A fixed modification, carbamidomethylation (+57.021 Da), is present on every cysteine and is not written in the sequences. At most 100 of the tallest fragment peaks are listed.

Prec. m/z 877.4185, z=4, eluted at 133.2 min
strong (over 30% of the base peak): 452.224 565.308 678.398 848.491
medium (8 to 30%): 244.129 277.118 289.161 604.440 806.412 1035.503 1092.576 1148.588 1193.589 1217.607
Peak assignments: y3+ +GGR (289.16), y4+ +Y (452.22), y5+ +L (565.31), y6+ +L (678.40), y8+ +GL (848.49), y10+ +DE (1092.58), b3+ +TAA (244.13), int FE (277.12)
Likeliest peptide: TAAAFFEFEGLPAYHTGDLGSMTDEGLLLYGGR
How sure: 0.60
Measured neutral mass: 3505.645 Da

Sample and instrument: Organism: Streptococcus mutans serotype C. The sample: material: cytoplasmic membrane; medium: Terleckyj defined medium; genotype: sfp deletion. The protease here was trypsin. Source instrument: Q Exactive HF.